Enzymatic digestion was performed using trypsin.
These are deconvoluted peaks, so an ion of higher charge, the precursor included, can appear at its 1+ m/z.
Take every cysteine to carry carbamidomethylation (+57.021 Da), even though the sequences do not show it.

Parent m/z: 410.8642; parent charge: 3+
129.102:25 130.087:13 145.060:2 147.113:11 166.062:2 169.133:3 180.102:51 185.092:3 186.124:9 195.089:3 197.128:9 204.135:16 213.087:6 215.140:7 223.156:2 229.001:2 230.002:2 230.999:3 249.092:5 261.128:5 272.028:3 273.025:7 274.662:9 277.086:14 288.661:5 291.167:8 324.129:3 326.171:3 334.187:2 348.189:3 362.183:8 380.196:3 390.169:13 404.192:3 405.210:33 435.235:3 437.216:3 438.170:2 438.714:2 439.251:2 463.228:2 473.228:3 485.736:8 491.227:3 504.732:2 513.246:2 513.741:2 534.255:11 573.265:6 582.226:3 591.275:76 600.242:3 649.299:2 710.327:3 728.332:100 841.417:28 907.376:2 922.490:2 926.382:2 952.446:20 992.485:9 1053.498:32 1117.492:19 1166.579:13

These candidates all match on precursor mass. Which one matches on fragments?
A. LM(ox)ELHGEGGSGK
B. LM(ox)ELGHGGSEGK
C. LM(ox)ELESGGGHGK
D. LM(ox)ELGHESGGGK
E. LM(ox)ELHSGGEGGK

LM(ox)ELHGEGGSGK, listed as A.

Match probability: 0.99
Fragment annotation: 129.10 (y1-H2O+), 130.09 (y1-NH3+), 145.06 (internal-GS), 147.11 (y1+), 186.12 (y2-H2O+), 195.09 (internal-HG), 197.13 (b2-CH4SO+), 204.14 (y2+), 249.09 (internal-M(ox)E-CO), 261.13 (b2+), 277.09 (internal-M(ox)E), 291.17 (y3+), 324.13 (internal-HGE), 326.17 (b3-CH4SO+), 348.19 (y4+), 362.18 (internal-ELH-H2O), 380.20 (internal-ELH), 390.17 (b3+), 405.21 (y5+), 437.22 (internal-ELHG), 485.74 (y10++), 534.26 (y6+), 573.27 (y7-H2O+), 591.28 (y7+), 710.33 (y8-H2O+), 728.33 (y8+), 841.42 (y9+), 952.45 (y10-H2O+), 1053.50 (y11-CH4SO+), 1117.49 (y11+)